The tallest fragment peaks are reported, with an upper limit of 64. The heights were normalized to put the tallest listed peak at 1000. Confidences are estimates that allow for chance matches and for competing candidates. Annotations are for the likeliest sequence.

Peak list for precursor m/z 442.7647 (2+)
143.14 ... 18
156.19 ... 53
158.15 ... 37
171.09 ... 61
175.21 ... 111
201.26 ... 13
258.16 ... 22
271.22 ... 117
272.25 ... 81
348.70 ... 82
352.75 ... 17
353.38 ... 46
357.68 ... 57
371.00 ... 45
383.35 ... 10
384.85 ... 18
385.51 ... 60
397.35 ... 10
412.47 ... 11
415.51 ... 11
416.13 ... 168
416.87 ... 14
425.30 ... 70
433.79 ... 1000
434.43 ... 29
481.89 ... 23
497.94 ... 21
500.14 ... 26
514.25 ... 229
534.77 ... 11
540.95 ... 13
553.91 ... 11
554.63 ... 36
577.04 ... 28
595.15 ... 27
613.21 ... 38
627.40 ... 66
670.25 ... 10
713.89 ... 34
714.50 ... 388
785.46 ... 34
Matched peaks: y1 +R 175.21 | y4 +EIP 514.25 | y5 +I 627.40 | y6 +S 714.50 | y6^2+ 357.68 | y7 +A 785.46 | b2 +VA 171.09 | b3 +S 258.16 | b5 +IE 500.14 | b6 +I 613.21 | y1-NH3 158.15 | y6-H2O^2+ 348.70 | b4-H2O 353.38 | precursor-H2O^2+ 433.79
Sequence: VASIEIPR [99%]
Modifications: none | Molecular formula: C39H69N11O12 | Monoisotopic mass: 883.5127 Da | Mass error: +2.4 ppm | Backbone bonds with an ion: 7 of 7 | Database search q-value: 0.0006 | Taxon: Oryza sativa

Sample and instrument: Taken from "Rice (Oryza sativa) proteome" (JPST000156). The specimen is from Oryza sativa. Sample details: material: undifferentiated cultured cells; extract: tryptic digest; fraction: IEF fraction 4. Protease: trypsin. The mass spectrometer was LTQ Orbitrap. Expect fragment mass errors of up to 0.5 m/z.